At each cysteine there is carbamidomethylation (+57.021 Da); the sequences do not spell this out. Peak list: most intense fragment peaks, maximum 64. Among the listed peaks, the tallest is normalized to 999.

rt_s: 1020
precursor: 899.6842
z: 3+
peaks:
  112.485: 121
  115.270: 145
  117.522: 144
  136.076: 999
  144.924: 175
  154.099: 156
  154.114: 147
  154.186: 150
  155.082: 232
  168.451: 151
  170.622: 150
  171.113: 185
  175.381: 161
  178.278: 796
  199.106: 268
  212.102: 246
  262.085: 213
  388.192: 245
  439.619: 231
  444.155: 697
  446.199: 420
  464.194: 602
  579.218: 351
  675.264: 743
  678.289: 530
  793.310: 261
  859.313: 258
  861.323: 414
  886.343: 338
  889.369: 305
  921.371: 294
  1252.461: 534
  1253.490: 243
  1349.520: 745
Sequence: CTPACDPGYQPTPGGGCQDVDECR
Conf.: 0.90
Lower-ranked matches: none
Error: -1.9 ppm
Intensity explained: 61%
Protein: Latent-transforming growth factor beta-binding protein 4 (LTBP4, Q8N2S1)
Position in protein: 1031-1054
Protein's organism: Homo sapiens
Precursor neutral mass: 2696.031 Da
Residues the ladder does not order: C1-T2, P3-G8, Y9-T12, G14-C17, E22-R24
Peaks accounted for: y3 +ECR 464.194 | y4 +D 579.218 | y5 +V 678.289 | y6 +D 793.310 | y7 +Q 921.371 | y11 1252.461 | y12 +P 1349.520 | y12++ 675.264 | b2 +CT 262.085 | b8 859.313 | internal PG 155.082 | internal TP-CO 171.113 | internal TP 199.106 | internal PGG 212.102 | internal PACD 444.155 | Y immonium 136.076

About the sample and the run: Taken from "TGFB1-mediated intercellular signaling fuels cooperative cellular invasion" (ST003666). The biological source of the sample is Homo sapiens. Recorded for this sample: material: conditioned medium; strain: follower subpopulation. Proteins were cut into peptides with trypsin. Fragment spectra were generated by HCD and measured on Thermo Orbitrap Fusion Lumos Tribrid.